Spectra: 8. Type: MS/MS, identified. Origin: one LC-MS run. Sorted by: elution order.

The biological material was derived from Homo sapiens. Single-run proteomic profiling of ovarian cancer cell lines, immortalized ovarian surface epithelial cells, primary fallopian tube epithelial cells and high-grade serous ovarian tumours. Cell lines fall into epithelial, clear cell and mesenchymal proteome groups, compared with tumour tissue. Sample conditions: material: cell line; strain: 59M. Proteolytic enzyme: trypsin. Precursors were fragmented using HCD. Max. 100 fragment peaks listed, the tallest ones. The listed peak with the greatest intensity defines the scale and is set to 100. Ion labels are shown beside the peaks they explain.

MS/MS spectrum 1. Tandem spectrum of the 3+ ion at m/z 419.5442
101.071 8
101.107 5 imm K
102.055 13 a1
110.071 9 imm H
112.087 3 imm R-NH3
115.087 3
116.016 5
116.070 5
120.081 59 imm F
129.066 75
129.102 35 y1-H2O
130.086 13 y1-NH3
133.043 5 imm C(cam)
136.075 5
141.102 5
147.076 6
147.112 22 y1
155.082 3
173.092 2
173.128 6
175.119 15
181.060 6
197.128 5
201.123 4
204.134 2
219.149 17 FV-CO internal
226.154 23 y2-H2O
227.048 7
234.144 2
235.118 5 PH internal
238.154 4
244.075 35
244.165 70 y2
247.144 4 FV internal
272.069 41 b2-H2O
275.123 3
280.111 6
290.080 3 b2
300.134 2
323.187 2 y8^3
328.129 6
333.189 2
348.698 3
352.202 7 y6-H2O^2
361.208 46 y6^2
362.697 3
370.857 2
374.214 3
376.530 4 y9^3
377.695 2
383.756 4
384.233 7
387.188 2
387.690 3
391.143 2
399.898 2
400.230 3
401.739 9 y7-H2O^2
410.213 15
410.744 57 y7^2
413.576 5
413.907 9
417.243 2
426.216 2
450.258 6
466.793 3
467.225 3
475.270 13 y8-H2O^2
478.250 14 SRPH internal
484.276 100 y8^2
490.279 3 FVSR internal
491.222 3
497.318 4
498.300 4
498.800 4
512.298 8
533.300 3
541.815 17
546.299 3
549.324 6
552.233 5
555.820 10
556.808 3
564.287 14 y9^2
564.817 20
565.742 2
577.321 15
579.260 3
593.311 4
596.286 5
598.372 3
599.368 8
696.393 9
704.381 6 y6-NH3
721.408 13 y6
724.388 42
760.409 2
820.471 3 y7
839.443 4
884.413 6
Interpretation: EC(+57.02)FVSRPHPK (confidence 99%)
Molecular formula: C55H85N17O15S
Theoretical neutral mass: 1255.6132 Da
Bond coverage: 6 of 9

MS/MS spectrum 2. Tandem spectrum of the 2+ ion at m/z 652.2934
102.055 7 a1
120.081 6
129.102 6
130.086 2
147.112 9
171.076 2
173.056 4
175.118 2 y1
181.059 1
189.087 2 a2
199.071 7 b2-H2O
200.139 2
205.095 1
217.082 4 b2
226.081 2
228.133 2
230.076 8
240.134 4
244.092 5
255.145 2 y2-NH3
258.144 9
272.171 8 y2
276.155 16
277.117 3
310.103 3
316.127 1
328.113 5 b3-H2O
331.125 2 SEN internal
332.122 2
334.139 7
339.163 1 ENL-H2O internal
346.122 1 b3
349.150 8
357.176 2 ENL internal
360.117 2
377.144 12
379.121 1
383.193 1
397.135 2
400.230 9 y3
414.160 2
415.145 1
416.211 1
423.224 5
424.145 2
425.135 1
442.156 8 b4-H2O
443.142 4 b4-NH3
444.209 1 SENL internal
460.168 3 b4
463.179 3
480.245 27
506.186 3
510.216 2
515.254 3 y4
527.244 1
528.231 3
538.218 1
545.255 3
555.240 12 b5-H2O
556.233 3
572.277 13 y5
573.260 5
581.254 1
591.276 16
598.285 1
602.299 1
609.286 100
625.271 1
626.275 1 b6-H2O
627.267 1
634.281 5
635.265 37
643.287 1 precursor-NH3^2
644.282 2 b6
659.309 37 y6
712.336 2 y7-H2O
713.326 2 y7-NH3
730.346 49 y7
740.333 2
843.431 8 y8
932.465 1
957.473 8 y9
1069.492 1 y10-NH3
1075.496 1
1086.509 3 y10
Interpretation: ESENLASGDQPR as its M+1 isotope (confidence 90%)
Molecular formula: C51H83N17O23
Theoretical neutral mass: 1301.5848 Da
Bond coverage: 10 of 11

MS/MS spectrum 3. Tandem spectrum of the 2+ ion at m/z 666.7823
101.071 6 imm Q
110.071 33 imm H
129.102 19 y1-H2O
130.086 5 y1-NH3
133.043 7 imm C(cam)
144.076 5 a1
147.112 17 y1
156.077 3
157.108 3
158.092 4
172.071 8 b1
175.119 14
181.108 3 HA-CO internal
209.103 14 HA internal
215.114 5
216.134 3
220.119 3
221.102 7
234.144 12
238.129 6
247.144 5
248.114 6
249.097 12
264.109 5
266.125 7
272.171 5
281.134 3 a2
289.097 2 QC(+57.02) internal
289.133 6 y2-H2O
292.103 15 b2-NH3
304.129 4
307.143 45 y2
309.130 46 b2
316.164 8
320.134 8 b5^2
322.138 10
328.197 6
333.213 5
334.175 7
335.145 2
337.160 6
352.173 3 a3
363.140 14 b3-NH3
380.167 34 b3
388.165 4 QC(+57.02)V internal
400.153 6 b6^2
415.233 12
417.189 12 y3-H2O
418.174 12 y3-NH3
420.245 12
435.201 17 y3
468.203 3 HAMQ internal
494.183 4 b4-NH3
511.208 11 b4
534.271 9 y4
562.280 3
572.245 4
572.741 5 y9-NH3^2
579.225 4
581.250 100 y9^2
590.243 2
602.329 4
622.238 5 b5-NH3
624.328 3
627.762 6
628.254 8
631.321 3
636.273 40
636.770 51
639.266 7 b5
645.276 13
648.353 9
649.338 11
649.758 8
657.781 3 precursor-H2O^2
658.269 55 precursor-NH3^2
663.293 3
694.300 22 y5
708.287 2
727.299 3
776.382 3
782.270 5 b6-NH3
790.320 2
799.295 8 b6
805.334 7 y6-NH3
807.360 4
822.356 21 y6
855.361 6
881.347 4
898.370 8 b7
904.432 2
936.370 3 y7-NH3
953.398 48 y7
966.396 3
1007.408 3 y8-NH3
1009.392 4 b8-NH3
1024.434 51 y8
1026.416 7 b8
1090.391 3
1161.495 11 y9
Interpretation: (+43.01)-QHAMQC(+57.02)VQC(+57.02)K (confidence 99%)
Molecular formula: C51H85N19O17S3
Theoretical neutral mass: 1331.5533 Da
Bond coverage: 9 of 9

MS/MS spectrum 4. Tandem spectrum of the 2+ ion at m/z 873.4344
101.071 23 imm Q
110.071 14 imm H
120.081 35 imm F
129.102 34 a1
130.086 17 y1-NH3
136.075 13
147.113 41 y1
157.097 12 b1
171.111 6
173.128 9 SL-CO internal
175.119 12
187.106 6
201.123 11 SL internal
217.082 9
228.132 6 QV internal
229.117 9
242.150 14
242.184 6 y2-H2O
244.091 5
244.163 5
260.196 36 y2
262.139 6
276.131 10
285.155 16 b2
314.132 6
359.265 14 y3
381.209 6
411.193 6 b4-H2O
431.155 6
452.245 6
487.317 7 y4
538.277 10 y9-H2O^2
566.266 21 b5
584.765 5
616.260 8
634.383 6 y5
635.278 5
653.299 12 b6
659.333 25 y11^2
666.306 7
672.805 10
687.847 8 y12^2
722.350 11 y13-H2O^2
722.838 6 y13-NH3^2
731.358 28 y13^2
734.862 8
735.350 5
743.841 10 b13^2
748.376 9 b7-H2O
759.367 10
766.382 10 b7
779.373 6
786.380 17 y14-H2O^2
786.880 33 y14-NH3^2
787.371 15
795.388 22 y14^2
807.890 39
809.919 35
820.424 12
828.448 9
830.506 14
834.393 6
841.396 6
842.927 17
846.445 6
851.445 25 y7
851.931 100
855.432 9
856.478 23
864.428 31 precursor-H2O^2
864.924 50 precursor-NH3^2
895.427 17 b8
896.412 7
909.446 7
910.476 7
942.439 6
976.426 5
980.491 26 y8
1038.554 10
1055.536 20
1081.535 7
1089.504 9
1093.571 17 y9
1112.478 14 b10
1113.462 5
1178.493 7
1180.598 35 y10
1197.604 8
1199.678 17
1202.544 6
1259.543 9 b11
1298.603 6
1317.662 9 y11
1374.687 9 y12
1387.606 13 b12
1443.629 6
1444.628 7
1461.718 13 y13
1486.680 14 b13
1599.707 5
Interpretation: (+43.01)-IQSGHSLEGC(+57.02)FQVIK (confidence 99%)
Molecular formula: C75H120N22O24S
Theoretical neutral mass: 1744.8567 Da
Bond coverage: 13 of 14

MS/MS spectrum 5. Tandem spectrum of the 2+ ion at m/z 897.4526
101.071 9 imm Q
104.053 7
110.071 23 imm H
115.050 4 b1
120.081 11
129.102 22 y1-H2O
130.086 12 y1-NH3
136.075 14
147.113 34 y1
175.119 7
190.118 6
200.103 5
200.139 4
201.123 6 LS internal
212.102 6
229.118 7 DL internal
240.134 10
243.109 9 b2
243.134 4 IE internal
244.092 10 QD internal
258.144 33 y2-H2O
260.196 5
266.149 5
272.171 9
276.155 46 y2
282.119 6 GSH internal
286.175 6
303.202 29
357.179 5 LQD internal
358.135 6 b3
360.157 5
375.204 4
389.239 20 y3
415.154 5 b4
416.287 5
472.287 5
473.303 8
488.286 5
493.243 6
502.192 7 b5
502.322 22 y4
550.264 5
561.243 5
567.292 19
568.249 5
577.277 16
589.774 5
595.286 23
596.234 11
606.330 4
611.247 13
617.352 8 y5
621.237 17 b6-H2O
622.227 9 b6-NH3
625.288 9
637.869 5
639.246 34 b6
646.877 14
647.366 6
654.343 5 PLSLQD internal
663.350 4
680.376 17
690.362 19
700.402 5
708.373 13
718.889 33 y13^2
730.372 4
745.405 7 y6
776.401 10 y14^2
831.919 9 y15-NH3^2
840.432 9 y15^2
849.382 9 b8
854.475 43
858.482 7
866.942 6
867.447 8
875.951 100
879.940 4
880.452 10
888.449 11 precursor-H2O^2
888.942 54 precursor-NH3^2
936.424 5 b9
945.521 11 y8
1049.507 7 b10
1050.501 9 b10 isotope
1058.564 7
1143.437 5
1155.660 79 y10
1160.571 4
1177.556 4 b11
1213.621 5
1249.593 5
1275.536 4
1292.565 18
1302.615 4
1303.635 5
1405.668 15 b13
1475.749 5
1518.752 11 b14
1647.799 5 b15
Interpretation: (+43.01)-AQDGSHPLSLQDLIEK (confidence 99%)
Molecular formula: C76H124N22O28
Theoretical neutral mass: 1792.8955 Da
Bond coverage: 14 of 15

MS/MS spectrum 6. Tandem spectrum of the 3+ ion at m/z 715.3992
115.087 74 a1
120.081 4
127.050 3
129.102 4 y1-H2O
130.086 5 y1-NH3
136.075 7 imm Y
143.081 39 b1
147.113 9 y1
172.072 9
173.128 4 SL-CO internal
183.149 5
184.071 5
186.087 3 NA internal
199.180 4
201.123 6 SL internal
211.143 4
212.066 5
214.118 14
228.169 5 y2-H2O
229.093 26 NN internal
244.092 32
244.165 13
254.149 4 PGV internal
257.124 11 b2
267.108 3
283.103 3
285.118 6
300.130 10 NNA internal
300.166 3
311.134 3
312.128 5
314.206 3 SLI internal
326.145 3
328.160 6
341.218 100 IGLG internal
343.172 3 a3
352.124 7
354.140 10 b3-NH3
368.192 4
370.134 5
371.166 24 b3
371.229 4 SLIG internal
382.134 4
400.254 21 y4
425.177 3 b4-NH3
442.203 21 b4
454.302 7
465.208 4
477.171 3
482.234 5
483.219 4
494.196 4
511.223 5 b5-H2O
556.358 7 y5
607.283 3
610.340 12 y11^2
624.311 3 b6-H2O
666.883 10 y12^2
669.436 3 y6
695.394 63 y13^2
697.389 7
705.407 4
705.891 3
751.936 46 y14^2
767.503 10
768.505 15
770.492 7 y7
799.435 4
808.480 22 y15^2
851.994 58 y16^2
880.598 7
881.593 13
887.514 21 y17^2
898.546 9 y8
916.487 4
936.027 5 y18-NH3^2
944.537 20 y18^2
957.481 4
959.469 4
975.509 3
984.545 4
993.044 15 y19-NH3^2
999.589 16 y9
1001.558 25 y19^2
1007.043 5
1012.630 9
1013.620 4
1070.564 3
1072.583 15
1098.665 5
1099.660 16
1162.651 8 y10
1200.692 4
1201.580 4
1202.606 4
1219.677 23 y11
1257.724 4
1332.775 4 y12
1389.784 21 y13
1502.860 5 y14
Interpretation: (+43.01)-VNNASLIGLGYTQTLRPGVK (confidence 99%)
Molecular formula: C94H158N28O29
Theoretical neutral mass: 2143.1750 Da
Bond coverage: 17 of 19

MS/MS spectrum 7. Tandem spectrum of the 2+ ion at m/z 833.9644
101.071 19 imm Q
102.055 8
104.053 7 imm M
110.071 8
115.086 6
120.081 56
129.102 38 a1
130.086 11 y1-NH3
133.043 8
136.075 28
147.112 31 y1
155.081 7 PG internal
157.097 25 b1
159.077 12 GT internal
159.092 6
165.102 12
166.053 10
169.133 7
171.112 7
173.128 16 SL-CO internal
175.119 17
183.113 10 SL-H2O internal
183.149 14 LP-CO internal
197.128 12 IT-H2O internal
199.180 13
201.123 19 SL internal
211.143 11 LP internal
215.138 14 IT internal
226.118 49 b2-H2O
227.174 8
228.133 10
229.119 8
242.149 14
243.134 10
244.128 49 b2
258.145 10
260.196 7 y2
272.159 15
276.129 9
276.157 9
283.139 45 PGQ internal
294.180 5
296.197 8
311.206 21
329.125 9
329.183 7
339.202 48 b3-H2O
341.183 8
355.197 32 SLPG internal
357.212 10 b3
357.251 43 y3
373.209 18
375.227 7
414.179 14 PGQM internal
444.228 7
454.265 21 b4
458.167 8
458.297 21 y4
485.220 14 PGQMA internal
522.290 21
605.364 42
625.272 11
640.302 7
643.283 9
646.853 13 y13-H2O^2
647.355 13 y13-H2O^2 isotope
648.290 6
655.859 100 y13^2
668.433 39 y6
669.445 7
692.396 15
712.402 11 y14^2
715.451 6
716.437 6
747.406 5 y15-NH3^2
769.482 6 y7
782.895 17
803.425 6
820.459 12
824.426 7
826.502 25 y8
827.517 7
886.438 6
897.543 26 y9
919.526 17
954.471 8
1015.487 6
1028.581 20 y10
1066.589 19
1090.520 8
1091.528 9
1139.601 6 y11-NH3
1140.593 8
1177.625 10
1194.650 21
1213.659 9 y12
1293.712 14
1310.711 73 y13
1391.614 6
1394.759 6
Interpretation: (+43.01)-ISLPGQMAGTPITPLK (confidence 99%)
Molecular formula: C74H127N19O22S
Theoretical neutral mass: 1665.9124 Da
Bond coverage: 13 of 15

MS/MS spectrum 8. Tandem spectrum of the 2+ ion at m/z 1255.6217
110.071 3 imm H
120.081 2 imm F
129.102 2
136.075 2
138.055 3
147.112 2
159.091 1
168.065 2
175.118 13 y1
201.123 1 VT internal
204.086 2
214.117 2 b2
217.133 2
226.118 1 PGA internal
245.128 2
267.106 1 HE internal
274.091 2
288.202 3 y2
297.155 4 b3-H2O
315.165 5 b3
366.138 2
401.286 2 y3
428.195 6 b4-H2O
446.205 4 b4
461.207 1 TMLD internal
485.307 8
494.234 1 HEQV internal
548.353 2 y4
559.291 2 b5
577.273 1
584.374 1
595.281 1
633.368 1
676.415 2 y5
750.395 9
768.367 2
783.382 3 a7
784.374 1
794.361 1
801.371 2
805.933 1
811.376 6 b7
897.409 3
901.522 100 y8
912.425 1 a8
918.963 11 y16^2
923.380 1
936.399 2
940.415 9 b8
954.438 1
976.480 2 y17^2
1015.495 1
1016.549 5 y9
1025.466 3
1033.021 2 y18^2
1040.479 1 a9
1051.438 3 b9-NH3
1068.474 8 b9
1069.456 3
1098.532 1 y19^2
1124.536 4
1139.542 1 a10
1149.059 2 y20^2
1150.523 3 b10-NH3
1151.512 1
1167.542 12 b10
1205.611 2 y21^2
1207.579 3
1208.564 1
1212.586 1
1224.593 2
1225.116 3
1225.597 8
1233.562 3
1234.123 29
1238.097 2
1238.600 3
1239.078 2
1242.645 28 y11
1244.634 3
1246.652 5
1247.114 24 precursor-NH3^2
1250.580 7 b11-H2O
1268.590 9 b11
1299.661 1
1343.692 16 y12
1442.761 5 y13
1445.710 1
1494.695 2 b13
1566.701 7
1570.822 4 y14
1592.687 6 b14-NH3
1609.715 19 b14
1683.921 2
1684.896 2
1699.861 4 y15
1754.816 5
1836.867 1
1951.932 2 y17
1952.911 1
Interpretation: (+43.01)-GLTMLDHEQVTPEDPGAQFLIR (confidence 99%)
Molecular formula: C109H172N30O36S
Theoretical neutral mass: 2509.2271 Da
Bond coverage: 18 of 21